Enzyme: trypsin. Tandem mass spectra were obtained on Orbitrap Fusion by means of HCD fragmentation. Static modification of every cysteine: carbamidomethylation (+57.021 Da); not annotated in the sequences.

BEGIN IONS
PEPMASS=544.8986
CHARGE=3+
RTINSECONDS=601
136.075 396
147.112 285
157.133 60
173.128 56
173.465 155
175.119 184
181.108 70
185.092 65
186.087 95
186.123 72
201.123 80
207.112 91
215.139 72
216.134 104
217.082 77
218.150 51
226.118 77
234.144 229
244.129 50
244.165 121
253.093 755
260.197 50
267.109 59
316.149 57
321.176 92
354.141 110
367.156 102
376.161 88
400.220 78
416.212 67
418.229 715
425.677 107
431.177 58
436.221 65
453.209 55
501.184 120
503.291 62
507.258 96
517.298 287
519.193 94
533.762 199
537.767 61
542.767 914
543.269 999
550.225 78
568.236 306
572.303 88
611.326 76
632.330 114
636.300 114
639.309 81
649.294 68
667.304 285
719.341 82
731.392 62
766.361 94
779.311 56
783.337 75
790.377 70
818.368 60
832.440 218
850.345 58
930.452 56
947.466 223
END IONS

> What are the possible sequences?
1. EHHDPYAM[Oxidation]EAAM[Oxidation]AK (secure)

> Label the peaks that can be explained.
{"136.075": "Imm-Y", "147.112": "y1", "501.184": "b4-H2O", "636.300": "y6", "425.677": "b7^2", "507.258": "y5", "519.193": "b4", "572.303": "y6-CH4SO", "719.341": "y7-CH4SO", "201.123": "y2-NH3", "783.337": "y7", "790.377": "y8-CH4SO", "436.221": "y4", "267.109": "b2", "850.345": "b7", "779.311": "b6", "218.150": "y2"}

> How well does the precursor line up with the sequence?
Expected m/z 544.8976; deviation +1.9 ppm.

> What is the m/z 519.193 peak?
The identity of the m/z 519.193 peak is b4: the first 4 residues (EHHD), charge 1+.